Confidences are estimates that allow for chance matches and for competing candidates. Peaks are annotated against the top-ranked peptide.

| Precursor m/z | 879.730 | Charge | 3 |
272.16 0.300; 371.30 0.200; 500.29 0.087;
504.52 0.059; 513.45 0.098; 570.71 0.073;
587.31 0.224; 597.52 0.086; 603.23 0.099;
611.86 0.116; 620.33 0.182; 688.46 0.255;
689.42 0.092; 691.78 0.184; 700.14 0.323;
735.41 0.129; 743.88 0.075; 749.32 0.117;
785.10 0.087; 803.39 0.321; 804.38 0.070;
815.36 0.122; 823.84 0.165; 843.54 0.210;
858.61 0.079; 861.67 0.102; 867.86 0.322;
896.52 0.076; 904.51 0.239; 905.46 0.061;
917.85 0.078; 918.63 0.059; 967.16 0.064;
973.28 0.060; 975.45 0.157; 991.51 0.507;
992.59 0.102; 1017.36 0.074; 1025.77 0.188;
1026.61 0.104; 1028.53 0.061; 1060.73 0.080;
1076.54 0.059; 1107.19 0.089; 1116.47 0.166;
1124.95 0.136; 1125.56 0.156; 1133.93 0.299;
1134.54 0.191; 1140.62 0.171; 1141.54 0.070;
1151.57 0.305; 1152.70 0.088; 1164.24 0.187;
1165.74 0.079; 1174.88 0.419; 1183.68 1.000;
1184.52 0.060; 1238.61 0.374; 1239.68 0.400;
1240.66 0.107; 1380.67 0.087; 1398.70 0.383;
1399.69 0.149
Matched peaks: 272.16 y2+, 371.30 y3+, 500.29 y4+, 513.45 b6++, 570.71 b7++, 587.31 y5+, 688.46 y6+, 689.42 y6+ 13C, 700.14 y12++, 743.88 b10++, 749.32 y13++, 803.39 y7+, 804.38 y7+ 13C, 823.84 b11++, 858.61 b12-H2O++, 867.86 b12++, 896.52 b5+, 904.51 y8+, 905.46 y8+ 13C, 917.85 b13++, 975.45 b14++, 991.51 y9+, 992.59 y9+ 13C, 1060.73 b16-H2O++, 1107.19 y17++, 1133.93 b17++, 1140.62 b7+, 1141.54 b7+ 13C, 1151.57 y10+, 1152.70 y10+ 13C, 1164.24 y18++, 1183.68 b18++, 1238.61 y11+, 1239.68 b8+, 1240.66 b8+ 13C, 1398.70 y12+
Sequence: YFNK[TMT6plex]NEDVC[Carbamidomethyl]SC[Carbamidomethyl]STDTSEVPR
Reliability: 99%
Elemental formula: C106[13C]4H170N29[15N]O41S2; Calculated mass: 2636.1686 Da; Intensity explained: 68%; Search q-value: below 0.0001; From protein: Nuclear pore complex protein Nup153 (NUP153, P49790); Residues: 58-77

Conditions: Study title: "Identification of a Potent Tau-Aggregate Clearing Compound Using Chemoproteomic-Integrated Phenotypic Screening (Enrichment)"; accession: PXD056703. The material is from Homo sapiens. The sample: strain: SH-SY5Y; material: cell lysate; extract: streptavidin enrichment of probe-labelled proteins. Digest: trypsin. Acquired on Orbitrap Fusion Lumos with CID. Fragment tolerance: 0.5 m/z.